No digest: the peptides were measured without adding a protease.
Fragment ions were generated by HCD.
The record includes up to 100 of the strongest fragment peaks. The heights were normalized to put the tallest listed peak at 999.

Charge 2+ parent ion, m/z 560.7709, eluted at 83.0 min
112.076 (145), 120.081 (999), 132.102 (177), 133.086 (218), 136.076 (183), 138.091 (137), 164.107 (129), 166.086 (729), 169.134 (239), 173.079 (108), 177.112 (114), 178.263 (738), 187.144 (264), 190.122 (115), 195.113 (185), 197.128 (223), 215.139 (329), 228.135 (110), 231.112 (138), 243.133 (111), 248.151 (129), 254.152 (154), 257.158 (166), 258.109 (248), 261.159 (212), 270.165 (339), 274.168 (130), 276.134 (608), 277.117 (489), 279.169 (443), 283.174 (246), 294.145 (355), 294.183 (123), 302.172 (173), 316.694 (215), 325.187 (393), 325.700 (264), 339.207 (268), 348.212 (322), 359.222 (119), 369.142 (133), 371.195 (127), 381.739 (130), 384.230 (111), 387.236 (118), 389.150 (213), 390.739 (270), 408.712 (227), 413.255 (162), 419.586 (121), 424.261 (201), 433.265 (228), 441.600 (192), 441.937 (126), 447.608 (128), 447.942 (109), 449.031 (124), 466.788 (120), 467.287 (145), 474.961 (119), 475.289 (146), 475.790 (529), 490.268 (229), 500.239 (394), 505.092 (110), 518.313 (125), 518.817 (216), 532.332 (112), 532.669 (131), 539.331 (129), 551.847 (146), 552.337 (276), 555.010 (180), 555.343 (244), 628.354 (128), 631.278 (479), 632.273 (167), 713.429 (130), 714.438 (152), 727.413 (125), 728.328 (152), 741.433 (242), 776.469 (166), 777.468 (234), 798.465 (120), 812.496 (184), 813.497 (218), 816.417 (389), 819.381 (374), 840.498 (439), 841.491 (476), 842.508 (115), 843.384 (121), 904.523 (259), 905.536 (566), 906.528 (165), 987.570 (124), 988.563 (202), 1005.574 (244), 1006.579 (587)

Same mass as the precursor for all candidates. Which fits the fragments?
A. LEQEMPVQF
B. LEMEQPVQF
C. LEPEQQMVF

Which one? A, LEQEMPVQF. How many b and y ions does each candidate match? 8 for A, 6 for B and 2 for C.

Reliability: 0.99
Marked peaks:
ion	m/z
y1	166.09
y2	294.15
y4	490.27
b2	243.13
b3	371.20
b4	500.24
b5	631.28
b6	728.33
y2-H2O	276.13
y2-NH3	277.12
a2	215.14
immonium F	120.08